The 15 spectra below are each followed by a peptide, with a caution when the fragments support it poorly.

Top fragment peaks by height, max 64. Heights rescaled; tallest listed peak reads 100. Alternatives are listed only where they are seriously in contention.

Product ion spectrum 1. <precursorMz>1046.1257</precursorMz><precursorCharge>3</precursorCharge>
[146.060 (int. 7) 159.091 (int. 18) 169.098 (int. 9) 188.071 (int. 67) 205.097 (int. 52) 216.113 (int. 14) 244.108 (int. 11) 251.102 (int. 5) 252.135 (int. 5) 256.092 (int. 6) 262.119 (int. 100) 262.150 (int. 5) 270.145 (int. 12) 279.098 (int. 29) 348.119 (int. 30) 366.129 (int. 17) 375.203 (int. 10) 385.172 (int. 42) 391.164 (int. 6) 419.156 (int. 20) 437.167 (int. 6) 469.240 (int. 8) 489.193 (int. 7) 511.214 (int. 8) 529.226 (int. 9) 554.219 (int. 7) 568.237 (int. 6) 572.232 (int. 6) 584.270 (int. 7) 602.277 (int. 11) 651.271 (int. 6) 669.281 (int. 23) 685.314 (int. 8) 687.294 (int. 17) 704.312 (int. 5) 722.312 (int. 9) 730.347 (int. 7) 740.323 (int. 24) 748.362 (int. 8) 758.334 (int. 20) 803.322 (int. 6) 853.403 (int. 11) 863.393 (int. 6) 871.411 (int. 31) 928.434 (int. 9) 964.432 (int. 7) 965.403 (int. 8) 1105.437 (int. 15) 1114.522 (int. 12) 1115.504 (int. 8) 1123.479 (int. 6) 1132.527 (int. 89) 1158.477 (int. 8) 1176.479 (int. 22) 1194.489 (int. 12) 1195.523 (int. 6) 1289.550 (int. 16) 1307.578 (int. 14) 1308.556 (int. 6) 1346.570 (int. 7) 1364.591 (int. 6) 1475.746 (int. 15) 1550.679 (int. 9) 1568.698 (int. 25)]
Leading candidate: GFGFVDFNSEEDAKAAKEAM(+15.99)EDGEIDGNK, 0.60; else something else, 0.40
Measured neutral mass: 3135.355 Da
Peak identities: 205.097 is b2 | 244.108 is b3-H2O | 262.119 is b3 | 1105.437 is y10-H2O | 1123.479 is y10 | 1176.479 is y11-H2O | 1194.489 is y11 | 1364.591 is y25++ | 1568.698 is parent++

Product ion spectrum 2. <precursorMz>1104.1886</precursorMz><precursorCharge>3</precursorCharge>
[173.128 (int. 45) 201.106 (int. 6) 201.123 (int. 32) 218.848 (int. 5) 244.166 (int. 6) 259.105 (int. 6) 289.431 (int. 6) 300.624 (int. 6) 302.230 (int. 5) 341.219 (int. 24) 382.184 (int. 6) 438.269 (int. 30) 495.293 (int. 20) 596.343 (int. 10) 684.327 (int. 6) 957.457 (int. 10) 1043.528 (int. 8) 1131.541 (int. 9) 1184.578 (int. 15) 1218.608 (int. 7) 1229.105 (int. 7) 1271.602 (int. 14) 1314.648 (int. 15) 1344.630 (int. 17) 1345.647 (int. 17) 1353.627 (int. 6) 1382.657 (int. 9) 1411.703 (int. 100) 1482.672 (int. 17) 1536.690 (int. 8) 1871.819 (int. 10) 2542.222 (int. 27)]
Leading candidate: TVFSNGYSSPSMRPDVSSPPSSSSTATTGPPPK, 0.90
Modifications: none
Molecular formula: C141H220N38O52S
Calculated monoisotopic mass: 3309.5460 Da
Protein: Glucocorticoid receptor (NR3C1, P04150)
Position in protein: 387-419
Taxon: Homo sapiens
Measured neutral mass: 3309.544 Da
Peak identities: 173.128 is a2 | 201.123 is b2 | 244.166 is y2 | 259.105 is internal SNG | 341.219 is y3 | 438.269 is y4 | 495.293 is y5 | 596.343 is y6 | 1043.528 is y11 | 1184.578 is y24++ | 1271.602 is y26++ | 1314.648 is y14 | 1344.630 is y27-NH3++ | 1411.703 is y15 | 2542.222 is y26

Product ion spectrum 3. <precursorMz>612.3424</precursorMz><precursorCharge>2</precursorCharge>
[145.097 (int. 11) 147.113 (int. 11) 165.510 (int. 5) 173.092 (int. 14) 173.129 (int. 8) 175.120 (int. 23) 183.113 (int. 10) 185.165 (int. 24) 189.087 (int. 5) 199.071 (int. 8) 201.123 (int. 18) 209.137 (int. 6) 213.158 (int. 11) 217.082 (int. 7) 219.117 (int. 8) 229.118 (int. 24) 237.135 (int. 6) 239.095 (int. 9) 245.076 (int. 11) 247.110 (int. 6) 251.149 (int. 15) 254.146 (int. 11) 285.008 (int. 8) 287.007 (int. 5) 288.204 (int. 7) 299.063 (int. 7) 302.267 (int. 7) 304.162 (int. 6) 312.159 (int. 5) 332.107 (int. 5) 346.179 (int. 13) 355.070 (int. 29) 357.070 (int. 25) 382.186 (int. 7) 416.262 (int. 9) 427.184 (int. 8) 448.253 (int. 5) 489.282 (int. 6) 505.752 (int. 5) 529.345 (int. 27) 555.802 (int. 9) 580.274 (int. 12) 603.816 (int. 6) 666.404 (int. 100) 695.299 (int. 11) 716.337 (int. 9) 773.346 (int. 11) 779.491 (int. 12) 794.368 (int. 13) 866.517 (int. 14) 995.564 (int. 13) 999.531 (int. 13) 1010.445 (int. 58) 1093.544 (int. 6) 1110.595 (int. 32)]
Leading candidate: IDESIHLQLR, 0.99
Modifications: none
Molecular formula: C53H90N16O17
Calculated monoisotopic mass: 1222.6670 Da
Protein: Eukaryotic translation initiation factor 3 subunit L (EIF3L, Q9Y262)
Position in protein: 382-391
Taxon: Homo sapiens
Measured neutral mass: 1222.670 Da
Peak identities: 175.120 is y1 | 189.087 is internal ES-CO | 199.071 is internal ES-H2O | 201.123 is a2 | 217.082 is internal ES | 229.118 is b2 | 245.076 is internal DE | 251.149 is internal IH | 288.204 is y2 | 332.107 is internal DES | 416.262 is y3 | 427.184 is b4-H2O | 489.282 is y8-H2O++ | 529.345 is y4 | 555.802 is y9++ | 666.404 is y5 | 779.491 is y6 | 866.517 is y7 | 995.564 is y8 | 1110.595 is y9

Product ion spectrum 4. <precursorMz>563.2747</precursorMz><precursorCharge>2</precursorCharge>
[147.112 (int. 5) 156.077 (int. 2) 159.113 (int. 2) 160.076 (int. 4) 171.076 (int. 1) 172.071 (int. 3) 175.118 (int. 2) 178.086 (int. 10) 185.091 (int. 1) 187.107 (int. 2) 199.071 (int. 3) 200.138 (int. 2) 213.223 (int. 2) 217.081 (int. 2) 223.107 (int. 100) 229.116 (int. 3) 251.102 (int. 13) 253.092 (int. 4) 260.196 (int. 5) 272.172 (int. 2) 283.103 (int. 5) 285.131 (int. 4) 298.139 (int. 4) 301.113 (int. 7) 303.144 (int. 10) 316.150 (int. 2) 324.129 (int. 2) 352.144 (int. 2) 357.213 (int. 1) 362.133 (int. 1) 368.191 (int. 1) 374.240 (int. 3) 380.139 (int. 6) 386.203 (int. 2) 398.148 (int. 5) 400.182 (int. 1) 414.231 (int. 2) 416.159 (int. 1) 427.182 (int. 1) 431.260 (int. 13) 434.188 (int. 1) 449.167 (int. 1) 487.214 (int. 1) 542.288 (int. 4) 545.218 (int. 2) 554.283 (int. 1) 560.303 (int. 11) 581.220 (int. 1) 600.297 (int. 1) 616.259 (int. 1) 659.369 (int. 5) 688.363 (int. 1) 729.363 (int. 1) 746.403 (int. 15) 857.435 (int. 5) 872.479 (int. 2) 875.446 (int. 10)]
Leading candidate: SYESVEGNIK, 0.99
Modifications: none
Molecular formula: C48H76N12O19
Calculated monoisotopic mass: 1124.5350 Da
Protein: Nuclear receptor corepressor 1 (NCOR1, O75376)
Position in protein: 1246-1255
Taxon: Homo sapiens
Measured neutral mass: 1124.535 Da
Peak identities: 147.112 is y1 | 159.113 is internal SV-CO | 172.071 is internal GN | 187.107 is internal SV | 199.071 is internal ES-H2O | 217.081 is internal ES | 223.107 is a2 | 229.116 is internal VE | 251.102 is b2 | 260.196 is y2 | 283.103 is internal EGN-H2O | 298.139 is internal ESV-H2O | 301.113 is internal EGN | 316.150 is internal ESV | 357.213 is y3-NH3 | 362.133 is b3-H2O | 374.240 is y3 | 400.182 is internal VEGN | 414.231 is y4-NH3 | 431.260 is y4 | 449.167 is b4-H2O | 542.288 is y5-H2O | 560.303 is y5 | 659.369 is y6 | 746.403 is y7 | 857.435 is y8-H2O | 875.446 is y8

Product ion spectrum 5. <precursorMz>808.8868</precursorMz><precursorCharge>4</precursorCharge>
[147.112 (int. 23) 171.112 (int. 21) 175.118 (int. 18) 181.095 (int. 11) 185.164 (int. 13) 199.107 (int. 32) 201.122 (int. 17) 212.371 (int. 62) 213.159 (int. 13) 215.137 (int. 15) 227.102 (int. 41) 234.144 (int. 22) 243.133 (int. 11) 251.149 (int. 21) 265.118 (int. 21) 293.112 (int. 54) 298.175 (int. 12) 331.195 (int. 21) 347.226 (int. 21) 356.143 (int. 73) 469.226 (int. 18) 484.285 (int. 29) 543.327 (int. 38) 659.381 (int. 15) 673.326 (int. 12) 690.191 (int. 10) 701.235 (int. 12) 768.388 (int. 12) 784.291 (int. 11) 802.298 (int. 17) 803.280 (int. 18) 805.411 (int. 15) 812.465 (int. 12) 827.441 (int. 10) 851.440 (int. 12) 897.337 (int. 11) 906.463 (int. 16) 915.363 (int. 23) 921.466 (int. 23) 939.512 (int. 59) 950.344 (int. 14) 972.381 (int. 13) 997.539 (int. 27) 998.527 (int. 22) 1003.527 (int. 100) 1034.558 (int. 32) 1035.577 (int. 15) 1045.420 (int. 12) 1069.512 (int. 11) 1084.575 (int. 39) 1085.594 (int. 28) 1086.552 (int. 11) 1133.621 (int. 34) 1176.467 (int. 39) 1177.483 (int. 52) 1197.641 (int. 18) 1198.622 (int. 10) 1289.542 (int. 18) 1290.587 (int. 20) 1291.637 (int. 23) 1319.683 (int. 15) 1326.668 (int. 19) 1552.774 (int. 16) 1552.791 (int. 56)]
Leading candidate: MGEDMHTIGFGIYEVPEELSGQTNIHLSK, 0.99
Modifications: none
Molecular formula: C141H218N36O47S2
Calculated monoisotopic mass: 3231.5217 Da
Protein: Calpain-2 catalytic subunit (CAPN2, P17655)
Position in protein: 422-450
Taxon: Homo sapiens
Measured neutral mass: 3231.518 Da
Peak identities: 147.112 is y1 | 234.144 is y2 | 347.226 is y3 | 356.143 is internal PEE | 469.226 is internal PEEL | 484.285 is y4 | 701.235 is b6 | 768.388 is y14-NH3++ | 802.298 is b7 | 812.465 is y7 | 897.337 is b8-H2O | 915.363 is b8 | 972.381 is b9 | 997.539 is y9 | 1084.575 is y10 | 1176.467 is b11 | 1197.641 is y11 | 1289.542 is b12 | 1326.668 is y24-NH3++ | 1552.791 is y14

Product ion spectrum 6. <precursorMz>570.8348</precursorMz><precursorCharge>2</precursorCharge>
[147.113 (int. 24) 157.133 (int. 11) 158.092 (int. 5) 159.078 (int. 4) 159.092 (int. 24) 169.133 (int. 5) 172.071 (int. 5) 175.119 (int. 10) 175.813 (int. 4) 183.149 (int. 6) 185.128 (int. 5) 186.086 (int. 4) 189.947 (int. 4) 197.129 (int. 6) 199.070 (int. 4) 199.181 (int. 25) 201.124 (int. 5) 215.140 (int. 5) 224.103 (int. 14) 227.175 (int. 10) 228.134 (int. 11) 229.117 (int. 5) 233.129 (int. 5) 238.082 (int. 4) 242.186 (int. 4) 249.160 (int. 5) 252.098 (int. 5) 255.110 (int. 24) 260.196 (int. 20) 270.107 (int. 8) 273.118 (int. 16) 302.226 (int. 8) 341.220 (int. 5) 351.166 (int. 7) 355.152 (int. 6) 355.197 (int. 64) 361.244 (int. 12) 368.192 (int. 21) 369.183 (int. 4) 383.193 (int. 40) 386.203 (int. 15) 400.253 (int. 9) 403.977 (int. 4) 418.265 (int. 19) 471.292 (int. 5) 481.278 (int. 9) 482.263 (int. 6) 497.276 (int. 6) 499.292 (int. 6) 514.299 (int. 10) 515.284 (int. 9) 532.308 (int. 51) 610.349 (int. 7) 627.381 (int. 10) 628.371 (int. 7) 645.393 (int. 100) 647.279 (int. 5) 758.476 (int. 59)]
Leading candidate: (-17.03)-QSALLINGTLK, 0.99
Modifications: cyclisation to pyroglutamate on the N-terminus
Molecular formula: C51H89N13O16
Calculated monoisotopic mass: 1139.6550 Da
Protein: SWI/SNF-related matrix-associated actin-dependent regulator of chromatin subfamily A member 2 (SMARCA2, P51531)
Position in protein: 715-725
Taxon: Homo sapiens
Measured neutral mass: 1139.655 Da
Peak identities: 147.113 is y1 | 157.133 is internal AL-CO | 172.071 is internal NG | 185.128 is internal AL | 197.129 is internal TL-H2O | 199.070 is b2 | 199.181 is internal LL-CO | 215.140 is internal TL | 227.175 is internal LL | 228.134 is internal IN | 242.186 is y2-H2O | 252.098 is b3-H2O | 255.110 is internal NGT-H2O | 260.196 is y2 | 270.107 is b3 | 273.118 is internal NGT | 341.220 is internal LIN | 355.197 is a4 | 361.244 is y3 | 383.193 is b4 | 386.203 is internal INGT | 400.253 is y4-H2O | 418.265 is y4 | 514.299 is y5-H2O | 515.284 is y5-NH3 | 532.308 is y5 | 627.381 is y6-H2O | 628.371 is y6-NH3 | 645.393 is y6 | 758.476 is y7

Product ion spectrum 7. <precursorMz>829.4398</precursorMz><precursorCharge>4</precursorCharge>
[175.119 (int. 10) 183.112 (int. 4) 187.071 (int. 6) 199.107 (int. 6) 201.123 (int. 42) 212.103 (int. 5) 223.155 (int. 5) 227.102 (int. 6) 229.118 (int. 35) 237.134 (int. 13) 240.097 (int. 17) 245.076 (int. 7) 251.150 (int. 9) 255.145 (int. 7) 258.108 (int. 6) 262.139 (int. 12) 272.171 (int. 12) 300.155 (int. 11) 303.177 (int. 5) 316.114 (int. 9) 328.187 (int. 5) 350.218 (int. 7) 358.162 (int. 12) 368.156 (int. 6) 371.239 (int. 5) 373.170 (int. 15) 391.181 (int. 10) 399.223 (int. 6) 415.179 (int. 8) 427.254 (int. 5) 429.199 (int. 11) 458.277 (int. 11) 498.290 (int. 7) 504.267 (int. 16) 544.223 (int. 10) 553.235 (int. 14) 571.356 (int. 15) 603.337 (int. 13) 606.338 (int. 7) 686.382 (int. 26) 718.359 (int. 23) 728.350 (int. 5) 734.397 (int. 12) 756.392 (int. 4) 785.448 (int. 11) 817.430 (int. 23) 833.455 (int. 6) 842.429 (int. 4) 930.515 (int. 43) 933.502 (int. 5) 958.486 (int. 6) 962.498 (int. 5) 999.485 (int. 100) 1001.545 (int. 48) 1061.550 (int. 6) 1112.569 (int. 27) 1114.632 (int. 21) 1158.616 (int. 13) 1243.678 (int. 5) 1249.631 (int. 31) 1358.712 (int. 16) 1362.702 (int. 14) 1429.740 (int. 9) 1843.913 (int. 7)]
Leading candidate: VHIQGAQVESQEVTIHSIVTPEFVDLSVPR, 0.99
Modifications: none
Molecular formula: C147H236N40O47
Calculated monoisotopic mass: 3313.7307 Da
Protein: Protein AHNAK2 (AHNAK2, Q8IVF2)
Position in protein: 5465-5494
Taxon: Homo sapiens
Measured neutral mass: 3313.730 Da
Peak identities: 175.119 is y1 | 237.134 is b2 | 255.145 is y2-NH3 | 272.171 is y2 | 328.187 is internal VDL | 350.218 is b3 | 371.239 is y3 | 458.277 is y4 | 571.356 is y5 | 606.338 is b6 | 686.382 is y6 | 734.397 is b7 | 785.448 is y7 | 833.455 is b8 | 962.498 is b9 | 1061.550 is y9 | 1158.616 is y10 | 1358.712 is y12 | 1843.913 is b17

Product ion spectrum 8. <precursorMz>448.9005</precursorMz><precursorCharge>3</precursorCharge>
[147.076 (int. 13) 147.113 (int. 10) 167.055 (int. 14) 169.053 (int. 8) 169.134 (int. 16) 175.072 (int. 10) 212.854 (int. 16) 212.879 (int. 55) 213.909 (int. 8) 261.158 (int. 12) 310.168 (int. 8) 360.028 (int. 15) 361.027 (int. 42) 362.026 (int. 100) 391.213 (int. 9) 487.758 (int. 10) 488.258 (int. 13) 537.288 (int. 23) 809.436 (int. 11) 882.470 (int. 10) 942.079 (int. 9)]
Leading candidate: SSPVNRPSSATNK, 0.90
Modifications: none
Molecular formula: C54H93N19O21
Calculated monoisotopic mass: 1343.6793 Da
Protein: E1A-binding protein p400 (EP400, Q96L91)
Position in protein: 721-733
Taxon: Homo sapiens
Measured neutral mass: 1343.680 Da
Peak identities: 147.076 is a2 | 147.113 is y1 | 175.072 is b2 | 261.158 is y2 | 487.758 is y9++ | 537.288 is y10++

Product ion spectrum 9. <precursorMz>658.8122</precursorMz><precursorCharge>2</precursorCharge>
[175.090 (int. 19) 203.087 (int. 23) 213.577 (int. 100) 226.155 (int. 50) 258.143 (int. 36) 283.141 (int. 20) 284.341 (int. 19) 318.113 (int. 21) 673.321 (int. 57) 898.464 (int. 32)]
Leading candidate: AMDTPKPAGGDEK, 0.90
Modifications: none
Molecular formula: C54H89N15O21S
Calculated monoisotopic mass: 1315.6078 Da
Protein: Proliferation marker protein Ki-67 (MKI67, P46013)
Position in protein: 2265-2277
Taxon: Homo sapiens
Measured neutral mass: 1315.610 Da
Peak identities: 175.090 is a2 | 203.087 is b2 | 226.155 is internal PK | 258.143 is y2-H2O | 283.141 is internal PAGG | 318.113 is b3 | 673.321 is y7 | 898.464 is y9

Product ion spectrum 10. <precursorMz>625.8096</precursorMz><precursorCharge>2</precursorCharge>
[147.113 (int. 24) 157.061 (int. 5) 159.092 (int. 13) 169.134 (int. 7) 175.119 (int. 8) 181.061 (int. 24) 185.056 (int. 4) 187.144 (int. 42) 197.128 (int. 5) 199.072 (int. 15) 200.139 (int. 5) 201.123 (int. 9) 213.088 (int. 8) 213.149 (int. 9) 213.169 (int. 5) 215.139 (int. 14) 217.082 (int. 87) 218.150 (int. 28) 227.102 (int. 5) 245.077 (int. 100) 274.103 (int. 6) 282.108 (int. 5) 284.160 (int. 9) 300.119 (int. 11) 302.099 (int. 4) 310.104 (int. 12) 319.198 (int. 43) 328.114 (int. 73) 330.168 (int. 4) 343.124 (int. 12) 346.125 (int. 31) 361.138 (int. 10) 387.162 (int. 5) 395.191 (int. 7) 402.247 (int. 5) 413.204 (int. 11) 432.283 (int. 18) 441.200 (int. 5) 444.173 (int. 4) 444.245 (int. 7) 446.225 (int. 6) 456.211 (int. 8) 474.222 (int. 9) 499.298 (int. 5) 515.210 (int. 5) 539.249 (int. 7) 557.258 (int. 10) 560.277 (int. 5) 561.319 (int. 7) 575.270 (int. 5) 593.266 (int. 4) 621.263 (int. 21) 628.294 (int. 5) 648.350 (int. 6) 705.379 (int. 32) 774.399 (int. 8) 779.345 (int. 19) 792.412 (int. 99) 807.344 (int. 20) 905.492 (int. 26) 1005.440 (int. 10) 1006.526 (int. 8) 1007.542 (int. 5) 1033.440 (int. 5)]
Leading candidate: DETLSGSELTAK, 0.99
Modifications: none
Molecular formula: C51H87N13O23
Calculated monoisotopic mass: 1249.6038 Da
Protein: Transformation/transcription domain-associated protein (TRRAP, Q9Y4A5)
Position in protein: 2427-2438
Taxon: Homo sapiens
Measured neutral mass: 1249.605 Da
Peak identities: 147.113 is y1 | 187.144 is internal TL-CO | 197.128 is internal TL-H2O | 200.139 is y2-H2O | 201.123 is y2-NH3 | 215.139 is internal TL | 217.082 is a2 | 218.150 is y2 | 245.077 is b2 | 274.103 is internal GSE | 319.198 is y3 | 328.114 is b3-H2O | 330.168 is internal SEL | 346.125 is b3 | 361.138 is internal SGSE | 432.283 is y4 | 441.200 is b4-H2O | 444.245 is y9-H2O++ | 561.319 is y5 | 648.350 is y6 | 705.379 is y7 | 774.399 is y8-H2O | 792.412 is y8 | 905.492 is y9

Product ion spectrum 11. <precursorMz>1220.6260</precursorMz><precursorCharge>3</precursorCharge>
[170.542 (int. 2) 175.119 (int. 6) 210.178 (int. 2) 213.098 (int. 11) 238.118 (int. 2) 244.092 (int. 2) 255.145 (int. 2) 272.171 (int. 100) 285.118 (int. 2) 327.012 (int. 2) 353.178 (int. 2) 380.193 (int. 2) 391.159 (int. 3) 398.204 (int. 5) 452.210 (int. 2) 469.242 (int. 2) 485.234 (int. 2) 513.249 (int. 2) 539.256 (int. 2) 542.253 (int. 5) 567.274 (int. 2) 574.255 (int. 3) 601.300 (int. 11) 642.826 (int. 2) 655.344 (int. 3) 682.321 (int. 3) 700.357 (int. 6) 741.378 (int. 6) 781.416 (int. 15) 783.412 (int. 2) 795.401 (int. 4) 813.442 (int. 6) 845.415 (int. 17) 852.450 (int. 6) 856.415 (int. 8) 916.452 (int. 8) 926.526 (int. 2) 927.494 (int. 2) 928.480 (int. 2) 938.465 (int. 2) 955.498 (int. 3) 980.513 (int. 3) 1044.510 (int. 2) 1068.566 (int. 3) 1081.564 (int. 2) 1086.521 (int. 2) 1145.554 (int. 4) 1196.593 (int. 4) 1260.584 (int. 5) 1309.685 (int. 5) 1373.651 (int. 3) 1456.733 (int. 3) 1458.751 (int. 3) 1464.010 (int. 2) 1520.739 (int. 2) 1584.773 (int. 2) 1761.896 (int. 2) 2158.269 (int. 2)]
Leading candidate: GSIASGSLSAPSAPIFQDVLLQFLDTQAPM(+15.99)LTDPR, 0.90
Modifications: oxidation on M30
Molecular formula: C162H259N41O53S
Calculated monoisotopic mass: 3658.8553 Da
Protein: Mediator of RNA polymerase II transcription subunit 12 (MED12, Q93074)
Position in protein: 551-585
Taxon: Homo sapiens
Measured neutral mass: 3658.856 Da
Peak identities: 175.119 is y1 | 244.092 is internal QD | 255.145 is y2-NH3 | 272.171 is y2 | 353.178 is internal PSAP | 391.159 is internal FQD | 398.204 is b5-H2O | 542.253 is b7-H2O | 574.255 is internal PM(+15.99)LTD | 601.300 is internal PIFQD | 655.344 is b8-H2O | 781.416 is y7-CH4SO | 845.415 is y7 | 852.450 is y8-CH4SO | 916.452 is y8 | 928.480 is b11 | 980.513 is y9-CH4SO | 1044.510 is y9 | 1081.564 is y10-CH4SO | 1145.554 is y10 | 1196.593 is y11-CH4SO | 1260.584 is y11 | 1373.651 is y12 | 1456.733 is y13-CH4SO | 1520.739 is y13 | 1761.896 is y15

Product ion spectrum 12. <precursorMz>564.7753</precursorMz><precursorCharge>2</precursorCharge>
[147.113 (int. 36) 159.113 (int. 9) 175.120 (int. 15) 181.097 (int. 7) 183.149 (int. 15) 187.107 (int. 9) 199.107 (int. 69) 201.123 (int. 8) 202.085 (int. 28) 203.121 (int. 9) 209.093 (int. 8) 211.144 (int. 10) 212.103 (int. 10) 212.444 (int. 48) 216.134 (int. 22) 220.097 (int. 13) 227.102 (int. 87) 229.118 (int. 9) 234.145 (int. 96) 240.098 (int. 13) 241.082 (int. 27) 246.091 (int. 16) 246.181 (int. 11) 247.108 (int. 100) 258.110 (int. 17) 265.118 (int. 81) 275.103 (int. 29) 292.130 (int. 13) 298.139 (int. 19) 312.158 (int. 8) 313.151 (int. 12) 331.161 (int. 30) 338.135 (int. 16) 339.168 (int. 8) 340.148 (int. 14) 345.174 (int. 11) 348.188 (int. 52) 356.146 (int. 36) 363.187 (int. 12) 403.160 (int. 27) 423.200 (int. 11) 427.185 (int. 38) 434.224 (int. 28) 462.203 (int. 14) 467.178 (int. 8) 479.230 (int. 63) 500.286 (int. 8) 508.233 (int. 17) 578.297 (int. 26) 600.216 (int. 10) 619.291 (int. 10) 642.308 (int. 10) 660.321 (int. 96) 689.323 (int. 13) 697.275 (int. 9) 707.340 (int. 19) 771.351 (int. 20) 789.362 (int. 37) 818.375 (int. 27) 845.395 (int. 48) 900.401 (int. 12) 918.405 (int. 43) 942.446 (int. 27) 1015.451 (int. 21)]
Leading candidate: LPEEPEAESK, 0.99
Modifications: none
Molecular formula: C48H77N11O20
Calculated monoisotopic mass: 1127.5346 Da
Protein: Zinc finger homeobox protein 3 (ZFHX3, Q15911)
Position in protein: 3438-3447
Taxon: Homo sapiens
Measured neutral mass: 1127.536 Da
Peak identities: 147.113 is y1 | 183.149 is a2 | 211.144 is b2 | 216.134 is y2-H2O | 234.145 is y2 | 298.139 is internal PEA | 338.135 is internal PEE-H2O | 345.174 is y3-H2O | 356.146 is internal PEE | 363.187 is y3 | 427.185 is internal EPEA | 434.224 is y4 | 508.233 is y9++ | 642.308 is y6-H2O | 660.321 is y6 | 771.351 is y7-H2O | 789.362 is y7 | 900.401 is y8-H2O | 918.405 is y8 | 1015.451 is y9

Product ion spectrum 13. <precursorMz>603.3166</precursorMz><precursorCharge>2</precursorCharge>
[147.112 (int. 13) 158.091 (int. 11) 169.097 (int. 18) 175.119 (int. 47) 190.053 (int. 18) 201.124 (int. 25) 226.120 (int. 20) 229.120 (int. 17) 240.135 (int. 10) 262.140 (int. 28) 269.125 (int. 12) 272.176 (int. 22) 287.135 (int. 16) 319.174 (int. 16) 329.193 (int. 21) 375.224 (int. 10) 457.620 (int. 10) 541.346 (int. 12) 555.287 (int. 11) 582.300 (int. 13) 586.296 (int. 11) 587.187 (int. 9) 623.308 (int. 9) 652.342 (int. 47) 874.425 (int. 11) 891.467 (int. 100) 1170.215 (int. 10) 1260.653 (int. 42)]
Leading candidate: VSQPAAPPEGPR, 0.99
Modifications: none
Molecular formula: C52H84N16O17
Calculated monoisotopic mass: 1204.6200 Da
Protein: AF4/FMR2 family member 1 (AFF1, P51825)
Position in protein: 522-533
Taxon: Homo sapiens
Measured neutral mass: 1204.619 Da
Peak identities: 158.091 is y1-NH3 | 169.097 is b2-H2O | 175.119 is y1 | 226.120 is internal QP | 240.135 is internal PAA | 272.176 is y2 | 329.193 is y3 | 555.287 is y5 | 652.342 is y6 | 891.467 is y9

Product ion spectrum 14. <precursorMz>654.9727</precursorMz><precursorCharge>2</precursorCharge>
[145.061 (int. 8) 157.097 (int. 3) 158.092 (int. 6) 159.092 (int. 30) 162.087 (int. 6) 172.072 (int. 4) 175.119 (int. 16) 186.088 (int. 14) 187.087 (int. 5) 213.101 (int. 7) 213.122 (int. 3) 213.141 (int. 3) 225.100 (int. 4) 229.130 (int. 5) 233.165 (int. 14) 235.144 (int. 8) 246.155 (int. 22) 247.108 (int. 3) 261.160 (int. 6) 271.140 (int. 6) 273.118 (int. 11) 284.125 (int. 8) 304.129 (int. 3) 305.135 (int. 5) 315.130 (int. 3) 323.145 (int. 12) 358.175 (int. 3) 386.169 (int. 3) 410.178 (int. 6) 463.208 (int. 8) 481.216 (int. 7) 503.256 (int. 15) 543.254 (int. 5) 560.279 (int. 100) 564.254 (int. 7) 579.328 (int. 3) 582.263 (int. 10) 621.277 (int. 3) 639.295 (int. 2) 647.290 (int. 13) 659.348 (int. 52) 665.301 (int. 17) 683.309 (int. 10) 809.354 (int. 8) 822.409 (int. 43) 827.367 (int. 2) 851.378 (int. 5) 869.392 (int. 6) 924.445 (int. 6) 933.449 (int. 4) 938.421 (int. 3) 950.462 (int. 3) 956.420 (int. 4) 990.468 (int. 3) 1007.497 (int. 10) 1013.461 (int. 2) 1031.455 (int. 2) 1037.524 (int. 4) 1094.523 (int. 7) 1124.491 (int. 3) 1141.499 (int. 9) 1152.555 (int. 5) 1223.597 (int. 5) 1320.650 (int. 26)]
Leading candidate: no peptide assigned
Measured neutral mass: 1307.931 Da

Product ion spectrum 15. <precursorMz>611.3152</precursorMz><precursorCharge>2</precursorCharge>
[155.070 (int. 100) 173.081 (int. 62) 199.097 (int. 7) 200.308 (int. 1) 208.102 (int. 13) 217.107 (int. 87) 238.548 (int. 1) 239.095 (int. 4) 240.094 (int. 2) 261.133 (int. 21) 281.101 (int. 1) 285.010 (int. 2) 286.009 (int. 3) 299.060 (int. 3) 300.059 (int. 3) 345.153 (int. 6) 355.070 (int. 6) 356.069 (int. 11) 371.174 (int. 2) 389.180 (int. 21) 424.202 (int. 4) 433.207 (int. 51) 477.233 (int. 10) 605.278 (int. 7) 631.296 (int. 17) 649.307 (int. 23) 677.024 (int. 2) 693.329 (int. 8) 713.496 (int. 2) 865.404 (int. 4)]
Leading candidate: unidentified
Measured neutral mass: 1220.616 Da

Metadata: Species sampled: Homo sapiens. Digestion was done with trypsin. Recorded on Q Exactive HF. Multiply charged fragments may be listed at their singly charged m/z, since the data were charge-deconvoluted.